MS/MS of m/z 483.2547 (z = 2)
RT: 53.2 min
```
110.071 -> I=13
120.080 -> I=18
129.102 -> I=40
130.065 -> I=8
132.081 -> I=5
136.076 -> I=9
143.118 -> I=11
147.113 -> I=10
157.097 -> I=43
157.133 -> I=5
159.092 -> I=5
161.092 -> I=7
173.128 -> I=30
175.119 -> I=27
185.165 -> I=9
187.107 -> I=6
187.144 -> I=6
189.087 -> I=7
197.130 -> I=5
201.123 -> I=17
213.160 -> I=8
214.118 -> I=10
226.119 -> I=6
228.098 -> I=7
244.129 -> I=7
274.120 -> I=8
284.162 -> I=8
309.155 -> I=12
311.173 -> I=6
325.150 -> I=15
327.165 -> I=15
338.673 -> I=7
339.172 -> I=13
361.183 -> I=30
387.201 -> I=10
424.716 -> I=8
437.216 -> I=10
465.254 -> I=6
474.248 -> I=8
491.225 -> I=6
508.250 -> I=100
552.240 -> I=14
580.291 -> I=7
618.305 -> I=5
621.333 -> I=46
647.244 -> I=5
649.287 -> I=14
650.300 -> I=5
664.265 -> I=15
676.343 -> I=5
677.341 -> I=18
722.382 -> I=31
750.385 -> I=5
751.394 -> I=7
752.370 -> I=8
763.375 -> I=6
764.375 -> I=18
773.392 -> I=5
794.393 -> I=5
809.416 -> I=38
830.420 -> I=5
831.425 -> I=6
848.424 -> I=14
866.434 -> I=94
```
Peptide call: VGSTIFGER
Confidence in the match: 0.99
Elemental formula: C42H68N12O14 | Calculated monoisotopic mass: 964.4978 Da | Matched intensity: 58% | Bonds covered: 7 of 8 | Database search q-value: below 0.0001
Ions assigned:
- imm. F, 120.080
- a2, 129.102
- b2, 157.097
- internal ST-CO, 161.092
- y1, 175.119
- internal ST, 189.087
- b3-H2O, 226.119
- b3, 244.129
- y5 2+, 311.173
- b4-H2O, 327.165
- y3, 361.183
- y8-H2O 2+, 424.716
- prec-H2O 2+, 474.248
- y4-NH3, 491.225
- y4, 508.250
- y5, 621.333
- y6, 722.382
- y7, 809.416
- y8-H2O, 848.424
- y8, 866.434

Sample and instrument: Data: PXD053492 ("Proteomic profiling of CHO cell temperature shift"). The biological source of the sample is Cricetulus griseus. Conditions of this sample: strain: CHO-K1 (monoclonal antibody producing); material: cells; medium: SFM-II; treatment: 37 °C (no shift). The proteins underwent trypsin digestion. Note that the data were acquired on Orbitrap Eclipse with HCD fragmentation.